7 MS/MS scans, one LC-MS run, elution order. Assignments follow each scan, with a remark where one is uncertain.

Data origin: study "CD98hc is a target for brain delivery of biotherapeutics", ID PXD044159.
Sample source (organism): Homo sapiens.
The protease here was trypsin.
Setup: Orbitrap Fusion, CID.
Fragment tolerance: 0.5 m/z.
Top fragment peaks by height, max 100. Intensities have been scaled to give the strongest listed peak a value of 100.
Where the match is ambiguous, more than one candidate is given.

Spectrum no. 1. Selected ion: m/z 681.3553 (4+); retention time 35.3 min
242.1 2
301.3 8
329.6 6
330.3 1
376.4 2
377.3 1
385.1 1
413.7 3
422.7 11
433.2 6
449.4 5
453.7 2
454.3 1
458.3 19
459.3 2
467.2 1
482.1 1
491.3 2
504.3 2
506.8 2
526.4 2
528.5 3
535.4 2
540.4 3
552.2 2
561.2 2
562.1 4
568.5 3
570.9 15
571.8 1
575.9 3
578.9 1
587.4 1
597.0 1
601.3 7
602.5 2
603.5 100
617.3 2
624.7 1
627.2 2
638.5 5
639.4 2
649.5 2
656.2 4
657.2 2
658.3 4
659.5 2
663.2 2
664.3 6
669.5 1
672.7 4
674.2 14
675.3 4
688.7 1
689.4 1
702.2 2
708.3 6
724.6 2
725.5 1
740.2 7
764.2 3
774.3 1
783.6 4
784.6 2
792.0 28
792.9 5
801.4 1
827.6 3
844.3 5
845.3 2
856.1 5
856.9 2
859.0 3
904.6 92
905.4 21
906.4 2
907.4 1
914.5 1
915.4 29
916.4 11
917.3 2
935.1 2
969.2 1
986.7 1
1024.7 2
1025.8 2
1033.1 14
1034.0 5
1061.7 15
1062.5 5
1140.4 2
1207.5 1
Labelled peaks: {"y4++": 301.3, "y1": 376.4, "b7++": 422.7, "y2": 433.2, "b8++": 458.3, "y3": 504.3, "y10++": 561.2, "b11++ or y17+++": 570.9, "y4": 601.3, "y4 isotope": 602.5, "y18+++": 603.5, "y5": 658.3, "b5": 674.2, "b5 isotope": 675.3, "y15++": 792.0, "y16++": 827.6, "b7": 844.3, "b7 isotope": 845.3, "y17++": 856.1, "y18++": 904.6, "b8": 915.4, "b8 isotope": 916.4, "b21++": 1033.1, "b22++": 1061.7}
Match: [+229.1629]-GENGSP[+15.9949]GAPGAP[+15.9949]GHPGPP[+15.9949]GPVGPAGK[+229.1629]
Assignment confidence: 0.65
Other possibilities: [+229.1629]-GENGSP[+15.9949]GAPGAPGHP[+15.9949]GPP[+15.9949]GPVGPAGK[+229.1629] 0.05; none of these 0.30

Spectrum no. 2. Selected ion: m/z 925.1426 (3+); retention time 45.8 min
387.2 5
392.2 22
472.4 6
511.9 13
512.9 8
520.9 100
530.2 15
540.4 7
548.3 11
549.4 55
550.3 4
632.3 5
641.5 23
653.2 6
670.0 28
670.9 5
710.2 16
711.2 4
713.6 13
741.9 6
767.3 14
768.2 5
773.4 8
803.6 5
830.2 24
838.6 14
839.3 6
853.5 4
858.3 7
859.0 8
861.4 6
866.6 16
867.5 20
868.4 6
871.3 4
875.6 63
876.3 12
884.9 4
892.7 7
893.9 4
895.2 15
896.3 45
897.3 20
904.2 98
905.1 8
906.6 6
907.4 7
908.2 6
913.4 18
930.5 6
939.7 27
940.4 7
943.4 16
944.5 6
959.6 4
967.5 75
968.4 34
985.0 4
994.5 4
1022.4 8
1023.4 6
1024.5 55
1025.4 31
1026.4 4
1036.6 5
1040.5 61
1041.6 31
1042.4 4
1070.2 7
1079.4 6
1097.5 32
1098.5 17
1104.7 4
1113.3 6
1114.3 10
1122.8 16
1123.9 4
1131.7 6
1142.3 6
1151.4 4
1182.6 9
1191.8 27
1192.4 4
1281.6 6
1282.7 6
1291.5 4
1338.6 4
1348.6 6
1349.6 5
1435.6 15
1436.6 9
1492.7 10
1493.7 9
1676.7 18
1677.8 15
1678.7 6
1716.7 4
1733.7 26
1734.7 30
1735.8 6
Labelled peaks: {"y5++": 387.2, "y8++": 520.9, "b4": 530.2, "y9++": 549.4, "y11++": 641.5, "y12++": 670.0, "y13++": 713.6, "y14++": 741.9, "y5": 773.4, "b19-H2O++": 858.3, "b19++": 867.5, "y17++": 875.6, "b8": 896.3, "b8 isotope": 897.3, "y18++": 904.2, "y19++": 939.7, "y7": 943.4, "y7 isotope": 944.5, "b9": 967.5, "b9 isotope": 968.4, "y8-H2O": 1022.4, "b10": 1024.5, "b10 isotope": 1025.4, "y8": 1040.5, "y8 isotope": 1041.6, "y9": 1097.5, "y9 isotope": 1098.5, "y23++": 1122.8, "y11": 1281.6, "y11 isotope": 1282.7, "b13": 1291.5, "y12": 1338.6, "b14": 1348.6, "b14 isotope": 1349.6, "b15": 1435.6, "b15 isotope": 1436.6, "b16": 1492.7, "b16 isotope": 1493.7, "b18": 1676.7, "b18 isotope": 1677.8, "b19": 1733.7, "b19 isotope": 1734.7}
Match: [+229.1629]-GEGGPP[+15.9949]GVAGPP[+15.9949]GGSGP[+15.9949]AGPP[+15.9949]GP[+15.9949]QGVK[+229.1629]
Assignment confidence: 0.60
Other possibilities: none of these 0.40

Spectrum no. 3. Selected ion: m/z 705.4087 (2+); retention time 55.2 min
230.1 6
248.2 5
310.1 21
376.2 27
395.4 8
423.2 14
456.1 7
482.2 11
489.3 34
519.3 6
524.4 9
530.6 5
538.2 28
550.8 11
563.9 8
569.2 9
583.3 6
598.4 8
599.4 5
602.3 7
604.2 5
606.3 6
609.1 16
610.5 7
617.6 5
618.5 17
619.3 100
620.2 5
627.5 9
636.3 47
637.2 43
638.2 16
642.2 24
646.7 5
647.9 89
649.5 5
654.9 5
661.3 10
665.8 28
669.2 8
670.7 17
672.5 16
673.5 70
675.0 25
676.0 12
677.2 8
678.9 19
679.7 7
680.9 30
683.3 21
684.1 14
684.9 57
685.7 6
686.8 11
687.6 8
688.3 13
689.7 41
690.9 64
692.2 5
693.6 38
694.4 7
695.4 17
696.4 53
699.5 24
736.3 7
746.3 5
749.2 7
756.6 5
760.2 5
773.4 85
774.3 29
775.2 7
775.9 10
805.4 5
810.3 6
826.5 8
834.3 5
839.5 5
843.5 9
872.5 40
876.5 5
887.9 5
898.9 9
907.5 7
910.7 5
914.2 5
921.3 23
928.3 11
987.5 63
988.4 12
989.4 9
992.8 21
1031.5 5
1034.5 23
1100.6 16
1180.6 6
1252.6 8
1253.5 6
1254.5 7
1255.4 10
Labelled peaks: {"b3": 310.1, "y1": 376.2, "b4": 423.2, "y2": 489.3, "b5": 538.2, "y7++": 550.8, "y3": 636.3, "y9++": 654.9, "precursor-H2O++": 696.4, "a7": 746.3, "y4": 773.4, "y5": 872.5, "b8": 921.3, "y6": 987.5, "y6 isotope": 988.4, "b9": 1034.5, "y7": 1100.6}
Match: TAHIDVHFLK[+229.1629]
Assignment confidence: 0.99
Theoretical neutral mass: 1408.8030 Da
Explained intensity: 29%
From protein: Integrin alpha-6 (ITGA6, P23229)

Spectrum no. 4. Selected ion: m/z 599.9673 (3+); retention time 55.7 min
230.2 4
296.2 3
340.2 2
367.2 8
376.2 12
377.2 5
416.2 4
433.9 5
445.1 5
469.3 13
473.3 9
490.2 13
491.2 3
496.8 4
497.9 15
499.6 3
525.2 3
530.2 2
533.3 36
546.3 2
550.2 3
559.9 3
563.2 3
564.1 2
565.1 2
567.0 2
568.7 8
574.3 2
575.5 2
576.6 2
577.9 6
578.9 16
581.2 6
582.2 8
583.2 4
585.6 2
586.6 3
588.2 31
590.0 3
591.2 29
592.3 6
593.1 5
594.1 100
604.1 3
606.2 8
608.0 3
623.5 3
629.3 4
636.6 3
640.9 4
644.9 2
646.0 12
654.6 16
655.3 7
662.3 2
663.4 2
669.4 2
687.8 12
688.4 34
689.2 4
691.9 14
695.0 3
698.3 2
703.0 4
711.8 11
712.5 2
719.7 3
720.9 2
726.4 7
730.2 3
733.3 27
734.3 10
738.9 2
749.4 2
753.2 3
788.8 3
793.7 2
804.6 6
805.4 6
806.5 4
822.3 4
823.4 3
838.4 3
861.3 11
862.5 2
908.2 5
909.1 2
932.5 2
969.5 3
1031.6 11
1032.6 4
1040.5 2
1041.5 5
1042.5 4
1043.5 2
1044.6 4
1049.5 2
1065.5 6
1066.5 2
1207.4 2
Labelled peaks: {"y1": 376.2, "y2-NH3": 473.3, "y2": 490.2, "y2 isotope": 491.2, "y3": 591.2, "y3 isotope": 592.3, "precursor-H2O+++": 594.1, "y9-NH3++ or y9-H2O++": 606.2, "b12-H2O++": 646.0, "b12++": 654.6, "y4": 662.3, "b13++ or y11-H2O++": 711.8, "b6": 730.2, "y5": 749.4, "b9": 1049.5, "b11": 1207.4}
Match: GHYVLC[+57.0215]DFGSATNK[+229.1629]
Assignment confidence: 0.99
Theoretical neutral mass: 1796.8719 Da
Explained intensity: 32%
From protein: AP2-associated protein kinase 1 (AAK1, Q2M2I8)

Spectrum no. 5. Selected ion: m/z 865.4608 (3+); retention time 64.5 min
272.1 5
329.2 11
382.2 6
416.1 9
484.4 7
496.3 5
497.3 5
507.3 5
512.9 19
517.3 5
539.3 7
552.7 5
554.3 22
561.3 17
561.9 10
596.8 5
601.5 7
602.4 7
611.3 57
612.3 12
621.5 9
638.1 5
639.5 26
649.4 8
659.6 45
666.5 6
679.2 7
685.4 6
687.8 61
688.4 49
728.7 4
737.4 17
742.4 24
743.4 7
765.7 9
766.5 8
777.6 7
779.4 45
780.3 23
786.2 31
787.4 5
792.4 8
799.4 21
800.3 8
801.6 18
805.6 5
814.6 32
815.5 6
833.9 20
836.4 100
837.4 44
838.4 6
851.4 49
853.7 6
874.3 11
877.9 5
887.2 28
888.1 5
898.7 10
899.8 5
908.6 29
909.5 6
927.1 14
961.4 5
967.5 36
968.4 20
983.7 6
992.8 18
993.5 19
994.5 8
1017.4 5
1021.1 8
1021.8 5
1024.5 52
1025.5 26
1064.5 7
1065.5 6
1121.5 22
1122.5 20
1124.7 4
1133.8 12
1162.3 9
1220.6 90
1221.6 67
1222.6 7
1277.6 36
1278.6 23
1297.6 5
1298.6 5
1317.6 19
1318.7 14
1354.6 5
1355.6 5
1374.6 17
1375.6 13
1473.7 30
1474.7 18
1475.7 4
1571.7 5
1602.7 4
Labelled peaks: {"y2": 272.1, "y3": 329.2, "b2": 416.1, "b10++": 512.9, "b3": 517.3, "y5": 554.3, "y12++ or b11++": 561.3, "y6": 611.3, "y6 isotope": 612.3, "b13++": 639.5, "y14++": 659.6, "y15++ or b14++": 687.8, "y16++ or b15++": 737.4, "b6": 742.4, "b6 isotope": 743.4, "b16++": 765.7, "y8": 779.4, "y8 isotope": 780.3, "y17++": 786.2, "b17-H2O++": 792.4, "b7": 799.4, "b7 isotope": 800.3, "b17++": 801.6, "y18++": 814.6, "y9": 836.4, "y9 isotope": 837.4, "y20++": 898.7, "b19++": 908.6, "y21++": 927.1, "b9": 967.5, "b9 isotope": 968.4, "b21++": 992.8, "y10": 993.5, "y10 isotope": 994.5, "b22++": 1021.1, "b10": 1024.5, "b10 isotope": 1025.5, "y11": 1064.5, "y12 or b11": 1121.5, "b24++": 1133.8, "b25++": 1162.3, "y13 or b12": 1220.6, "b13": 1277.6, "b13 isotope": 1278.6, "y14": 1317.6, "y14 isotope": 1318.7, "y15 or b14": 1374.6, "y16 or b15": 1473.7}
Match: [+229.1629]-GETGPAGPAGPVGPVGAR[+0.9840]GPAGPQGPR
Assignment confidence: 0.90
Theoretical neutral mass: 2593.3564 Da
Explained intensity: 69%
From protein: Collagen alpha-1(I) chain (COL1A1, P02452)

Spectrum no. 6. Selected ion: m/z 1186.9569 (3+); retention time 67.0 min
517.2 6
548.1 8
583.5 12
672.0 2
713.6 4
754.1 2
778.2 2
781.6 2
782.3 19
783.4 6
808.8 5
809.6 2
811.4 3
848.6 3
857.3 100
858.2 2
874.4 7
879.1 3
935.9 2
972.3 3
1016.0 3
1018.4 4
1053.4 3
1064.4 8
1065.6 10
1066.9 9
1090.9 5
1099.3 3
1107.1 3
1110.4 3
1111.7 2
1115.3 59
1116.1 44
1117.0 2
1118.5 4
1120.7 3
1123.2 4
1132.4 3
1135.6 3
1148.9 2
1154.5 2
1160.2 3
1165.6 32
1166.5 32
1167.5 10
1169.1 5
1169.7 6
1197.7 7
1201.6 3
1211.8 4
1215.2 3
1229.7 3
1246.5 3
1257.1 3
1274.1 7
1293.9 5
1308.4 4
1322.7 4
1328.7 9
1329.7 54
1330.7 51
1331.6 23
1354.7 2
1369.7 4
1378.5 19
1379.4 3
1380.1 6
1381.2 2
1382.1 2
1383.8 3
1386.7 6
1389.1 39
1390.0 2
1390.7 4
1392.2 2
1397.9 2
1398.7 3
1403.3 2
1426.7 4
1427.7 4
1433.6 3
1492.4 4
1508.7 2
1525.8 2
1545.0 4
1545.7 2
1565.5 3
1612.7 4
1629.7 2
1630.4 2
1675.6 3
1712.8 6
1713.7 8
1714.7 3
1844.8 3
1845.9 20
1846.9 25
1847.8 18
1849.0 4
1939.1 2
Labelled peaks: {"y11++": 583.5, "b5": 782.3, "b5 isotope": 783.4, "y15++": 808.8, "y16++": 857.3, "y8": 874.4, "y19++": 1018.4, "y20++": 1066.9, "y21++": 1115.3, "y11": 1165.6, "b20++": 1197.7, "b9": 1201.6, "b10": 1329.7, "b10 isotope": 1330.7, "y26++": 1389.1, "a11": 1398.7, "b11": 1426.7, "b11 isotope": 1427.7, "y30++": 1629.7, "b15": 1845.9, "b15 isotope": 1846.9}
Match: [+229.1629]-APQQQPPPQQPPPPQPPPQ[+0.9840]QPPPPPSYSPAR
Assignment confidence: 0.50
Other possibilities: [+229.1629]-APQQQPPPQQPPPPQ[+0.9840]PPPQQPPPPPSYSPAR 0.20; [+229.1629]-APQQQPPPQQPPPPQPPPQQ[+0.9840]PPPPPSYSPAR 0.10; none of these 0.20
From protein: Heterogeneous nuclear ribonucleoprotein U-like protein 1 (HNRNPUL1, Q9BUJ2)

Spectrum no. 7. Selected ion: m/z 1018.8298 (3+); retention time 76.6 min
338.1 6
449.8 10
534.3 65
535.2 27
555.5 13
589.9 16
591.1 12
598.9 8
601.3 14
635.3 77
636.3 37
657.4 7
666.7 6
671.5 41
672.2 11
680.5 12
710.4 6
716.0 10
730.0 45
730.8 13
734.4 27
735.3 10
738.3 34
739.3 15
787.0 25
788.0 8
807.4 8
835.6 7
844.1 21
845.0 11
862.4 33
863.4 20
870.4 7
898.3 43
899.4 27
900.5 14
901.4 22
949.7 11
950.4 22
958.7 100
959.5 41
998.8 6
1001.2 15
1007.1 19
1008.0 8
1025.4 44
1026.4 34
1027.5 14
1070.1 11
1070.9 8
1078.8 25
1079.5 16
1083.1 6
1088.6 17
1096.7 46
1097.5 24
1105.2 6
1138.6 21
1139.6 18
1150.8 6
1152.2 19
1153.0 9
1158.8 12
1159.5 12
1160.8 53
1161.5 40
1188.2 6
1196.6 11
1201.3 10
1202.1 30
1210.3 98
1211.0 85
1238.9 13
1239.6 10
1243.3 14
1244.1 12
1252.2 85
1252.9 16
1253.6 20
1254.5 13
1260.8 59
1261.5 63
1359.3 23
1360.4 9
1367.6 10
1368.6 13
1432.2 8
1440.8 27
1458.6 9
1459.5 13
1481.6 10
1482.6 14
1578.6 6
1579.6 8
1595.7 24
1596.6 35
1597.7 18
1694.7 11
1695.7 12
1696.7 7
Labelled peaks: {"y2": 338.1, "b6++": 449.8, "y4": 534.3, "y4 isotope": 535.2, "b8++": 555.5, "b9++": 598.9, "b4": 601.3, "y5": 635.3, "y5 isotope": 636.3, "b10++": 680.5, "a5": 710.4, "b11++": 730.0, "y6": 734.4, "y6 isotope": 735.3, "b5": 738.3, "b5 isotope": 739.3, "b12++": 787.0, "b13++": 844.1, "y7": 862.4, "y7 isotope": 863.4, "b6": 898.3, "b6 isotope": 899.4, "b14++": 901.4, "b15++": 958.7, "y8": 1025.4, "y8 isotope": 1026.4, "y18++": 1078.8, "b17++": 1096.7, "y9": 1138.6, "y9 isotope": 1139.6, "y19++": 1159.5, "b18++": 1160.8, "b9": 1196.6, "b19++": 1210.3, "b20-H2O++": 1252.2, "y10": 1253.6, "y10 isotope": 1254.5, "b20++": 1261.5, "b22++": 1359.3, "y11": 1368.6, "b23++": 1440.8, "b11": 1458.6, "y12": 1482.6, "y13-H2O": 1578.6, "y13-NH3": 1579.6, "y13": 1596.6, "y13 isotope": 1597.7}
Match: [+229.1629]-QATAHC[+57.0215]PNSYVNNN[+0.9840]DIYQVTPVYR
Assignment confidence: 0.35
Other possibilities: [+229.1629]-QATAHC[+57.0215]PNSYVNNNDIYQVTPVYR isolated at M+1 0.30; [+229.1629]-QATAHC[+57.0215]PNSYVNN[+0.9840]NDIYQVTPVYR 0.10; [+229.1629]-QATAHC[+57.0215]PNSYVNNNDIYQ[+0.9840]VTPVYR 0.05; none of these 0.20
From protein: Tubulointerstitial nephritis antigen-like (TINAGL1, Q9GZM7)